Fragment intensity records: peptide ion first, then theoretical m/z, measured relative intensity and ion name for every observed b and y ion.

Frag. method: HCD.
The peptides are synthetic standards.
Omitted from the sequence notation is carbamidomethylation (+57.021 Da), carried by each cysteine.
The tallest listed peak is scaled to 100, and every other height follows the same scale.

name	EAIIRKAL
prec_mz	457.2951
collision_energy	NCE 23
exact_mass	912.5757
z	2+
Peak m/z          RelativeIntensity Annotation
-----------------------------------------------------
391.748           100               b_7^2+
600.419           100               y_5
713.503           80                y_6
357.255           79                y_6^2+
392.774           72                y_7^2+
201.087           61                b_2
487.335           42                y_4
711.451           26                b_6
203.139           24                y_2
314.171           24                b_3
782.488           17                b_7
132.102           12                y_1
331.234           12                y_3
784.540           11                y_7
300.713           7                 y_5^2+

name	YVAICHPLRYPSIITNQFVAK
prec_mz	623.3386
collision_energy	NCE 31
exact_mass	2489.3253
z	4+
Peak m/z          RelativeIntensity Annotation
-----------------------------------------------------
743.405           100               y_19^3+
873.999           89                y_15^2+
807.436           44                y_7
263.139           42                b_2
218.150           33                y_2
942.528           29                y_16^2+
682.031           26                y_17^3+
147.113           25                y_1
729.372           22                b_12^2+
776.428           22                y_20^3+
1022.543          20                y_17^2+
592.345           18                y_5
317.218           14                y_3
920.520           14                y_8
628.688           13                y_16^3+
785.914           13                b_13^2+
464.287           11                y_4
676.356           11                b_17^3+
334.176           8                 b_3
842.456           7                 b_14^2+
555.797           5                 b_9^2+
719.726           5                 y_18^3+
758.401           4                 b_19^3+
1014.030          4                 b_17^2+
1120.636          4                 y_10
1217.689          4                 y_11
159.113           2                 y_3^2+
607.291           2                 b_5
768.930           2                 y_13^2+

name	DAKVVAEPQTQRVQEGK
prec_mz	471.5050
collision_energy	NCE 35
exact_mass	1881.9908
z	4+
Peak m/z          RelativeIntensity Annotation
-----------------------------------------------------
585.815           100               y_10^2+
390.879           62                y_10^3+
473.259           51                y_8^2+
147.113           47                y_1
204.134           40                y_2
584.340           39                b_6
414.235           36                b_4
537.289           33                y_9^2+
513.303           29                b_5
315.166           22                b_3
333.177           10                y_3
713.383           10                b_7
945.511           10                y_8
187.071           9                 b_2
520.275           8                 b_10^2+
560.304           7                 y_5
422.735           6                 y_7^2+
461.235           6                 y_4
716.405           4                 y_6
844.464           4                 y_7
292.674           3                 b_6^2+
358.706           3                 y_6^2+
685.855           3                 y_12^2+
257.155           2                 b_5^2+
441.905           2                 b_12^3+
1073.570          2                 y_9
231.121           1                 y_4^2+

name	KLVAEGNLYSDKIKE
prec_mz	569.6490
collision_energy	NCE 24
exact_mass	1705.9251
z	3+
Peak m/z          RelativeIntensity Annotation
-----------------------------------------------------
733.380           100               y_13^2+
719.393           86                y_6
789.922           74                y_14^2+
712.399           72                b_7
825.483           65                b_8
882.457           54                y_7
683.846           45                y_12^2+
148.060           42                y_1
780.443           37                b_14^2+
716.396           30                b_13^2+
441.732           29                y_7^2+
276.155           22                y_2
242.186           14                b_2
648.328           14                y_11^2+
341.255           13                b_3
498.274           13                y_8^2+
632.361           13                y_5
360.200           12                y_6^2+
413.245           12                b_8^2+
583.806           12                y_10^2+
541.334           10                b_5
517.334           9                 y_4
259.171           8                 y_4^2+
598.356           8                 b_6
659.854           8                 b_12^2+
356.703           7                 b_7^2+
389.239           7                 y_3
1190.605          7                 b_11
555.295           6                 y_9^2+
988.546           5                 b_9
995.541           5                 y_8
412.292           4                 b_4
538.293           3                 b_10^2+
1366.685          3                 y_12

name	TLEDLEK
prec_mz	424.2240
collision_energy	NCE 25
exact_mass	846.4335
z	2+
Peak m/z          RelativeIntensity Annotation
-----------------------------------------------------
633.309           100               y_5
215.139           25                b_2
746.393           16                y_6
504.266           10                y_4
389.239           7                 y_3
373.700           6                 y_6^2+
276.155           5                 y_2
147.113           4                 y_1
459.209           2                 b_4

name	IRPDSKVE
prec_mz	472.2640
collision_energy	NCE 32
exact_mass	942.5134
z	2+
Peak m/z          RelativeIntensity Annotation
-----------------------------------------------------
697.399           100               b_6
398.737           77                b_7^2+
482.272           47                b_4
569.304           43                b_5
247.129           41                y_2
148.060           28                y_1
270.192           26                b_2
349.203           16                b_6^2+
462.256           11                y_4

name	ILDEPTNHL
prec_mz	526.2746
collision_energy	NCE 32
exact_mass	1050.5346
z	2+
Peak m/z          RelativeIntensity Annotation
-----------------------------------------------------
581.304           100               y_5
825.374           94                y_7
269.161           37                y_2
938.458           37                y_8
227.175           34                b_2
342.202           21                b_3
710.347           20                y_6
383.204           15                y_3
484.251           6                 y_4
132.102           5                 y_1
291.156           4                 y_5^2+
920.447           4                 b_8
469.733           3                 y_8^2+
471.245           3                 b_4
460.727           1                 b_8^2+